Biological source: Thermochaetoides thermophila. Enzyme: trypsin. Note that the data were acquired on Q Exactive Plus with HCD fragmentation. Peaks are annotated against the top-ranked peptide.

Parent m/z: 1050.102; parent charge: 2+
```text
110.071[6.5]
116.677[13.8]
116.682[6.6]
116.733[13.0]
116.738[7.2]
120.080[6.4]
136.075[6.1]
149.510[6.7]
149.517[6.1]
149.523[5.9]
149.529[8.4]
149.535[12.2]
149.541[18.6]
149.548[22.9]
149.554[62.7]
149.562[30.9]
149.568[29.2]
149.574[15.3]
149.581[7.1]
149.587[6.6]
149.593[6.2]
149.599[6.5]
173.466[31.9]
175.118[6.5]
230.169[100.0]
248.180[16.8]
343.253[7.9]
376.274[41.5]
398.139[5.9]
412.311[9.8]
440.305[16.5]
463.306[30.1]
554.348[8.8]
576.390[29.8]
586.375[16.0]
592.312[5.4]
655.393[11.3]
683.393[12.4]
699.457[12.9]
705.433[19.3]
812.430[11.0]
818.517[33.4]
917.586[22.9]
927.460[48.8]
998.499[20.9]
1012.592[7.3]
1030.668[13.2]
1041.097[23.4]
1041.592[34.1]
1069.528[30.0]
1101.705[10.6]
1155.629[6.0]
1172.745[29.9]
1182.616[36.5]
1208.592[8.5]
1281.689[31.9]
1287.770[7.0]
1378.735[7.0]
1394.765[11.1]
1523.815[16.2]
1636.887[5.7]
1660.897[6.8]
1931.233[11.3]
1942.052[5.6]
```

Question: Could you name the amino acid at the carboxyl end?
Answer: Lysine, written K.

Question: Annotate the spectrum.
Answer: 376.27 (y1 +K[TMT6plex]) | 463.31 (y2 +S) | 576.39 (y3 +L) | 705.43 (y4 +E) | 818.52 (y5 +L) | 917.59 (y6 +V) | 1030.67 (y7 +L) | 1101.71 (y8 +A) | 1172.75 (y9 +A) | 1287.77 (y10 +D) | 440.31 (b2 +[TMT6plex]-PL) | 554.35 (b3 +N) | 683.39 (b4 +E) | 812.43 (b5 +E) | 927.46 (b6 +D) | 998.50 (b7 +A) | 1069.53 (b8 +A) | 1182.62 (b9 +L) | 1281.69 (b10 +V) | 1394.77 (b11 +L) | 1523.82 (b12 +E) | 1636.89 (b13 +L) | 412.31 (a2) | 655.39 (a4) | 1041.10 (precursor-H2O^2) | 1041.59 (precursor-NH3^2) | 230.17 (tag ion)

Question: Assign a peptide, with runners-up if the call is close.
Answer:
1. [TMT6plex]-PLNEEDAALVLELSK[TMT6plex] (0.99)

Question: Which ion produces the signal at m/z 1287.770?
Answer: The peak at m/z 1287.770 is assigned to y10, which represents the last 10 residues (DAALVLELSK), charge 1+.

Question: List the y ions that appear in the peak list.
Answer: y1, y2, y3, y4, y5, y6, y7, y8, y9 and y10.

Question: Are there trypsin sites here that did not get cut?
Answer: Missed cleavages: none.

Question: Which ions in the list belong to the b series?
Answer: b2, b3, b4, b5, b6, b7, b8, b9, b10, b11, b12 and b13.